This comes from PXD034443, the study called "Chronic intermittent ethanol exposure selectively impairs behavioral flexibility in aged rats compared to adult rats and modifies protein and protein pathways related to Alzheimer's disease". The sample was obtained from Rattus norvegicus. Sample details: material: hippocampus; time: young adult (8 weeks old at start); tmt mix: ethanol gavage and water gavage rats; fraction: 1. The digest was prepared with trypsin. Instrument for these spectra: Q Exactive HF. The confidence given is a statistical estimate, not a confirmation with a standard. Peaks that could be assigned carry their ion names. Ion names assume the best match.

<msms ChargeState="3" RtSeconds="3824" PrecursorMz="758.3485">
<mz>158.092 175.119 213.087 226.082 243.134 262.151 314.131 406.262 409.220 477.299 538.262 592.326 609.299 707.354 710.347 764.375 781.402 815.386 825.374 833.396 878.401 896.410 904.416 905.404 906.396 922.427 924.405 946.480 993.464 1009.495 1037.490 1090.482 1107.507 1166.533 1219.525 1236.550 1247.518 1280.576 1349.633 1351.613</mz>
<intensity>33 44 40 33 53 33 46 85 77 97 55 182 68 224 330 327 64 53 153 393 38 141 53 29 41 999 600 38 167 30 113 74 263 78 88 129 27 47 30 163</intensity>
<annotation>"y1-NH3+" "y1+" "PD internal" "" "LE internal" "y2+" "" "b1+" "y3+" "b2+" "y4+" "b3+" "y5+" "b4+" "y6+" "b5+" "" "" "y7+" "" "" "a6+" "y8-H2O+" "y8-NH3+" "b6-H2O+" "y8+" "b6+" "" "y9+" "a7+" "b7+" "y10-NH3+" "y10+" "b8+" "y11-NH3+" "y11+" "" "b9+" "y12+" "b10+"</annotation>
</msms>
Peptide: [TMTpro]-TADDGC[Carbamidomethyl]LENAPDTAEFSR
P(correct): 99%
Modifications: a TMTpro tag on the N-terminus and carbamidomethylation on C6
Elemental formula: C87[13C]7H146N24[15N]2O37S
Mass error: -0.1 ppm
Cleavages seen: 17 of 17
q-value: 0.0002
From protein: Neuroendocrine protein 7B2 (Scg5, P27682)
Taxon: Rattus norvegicus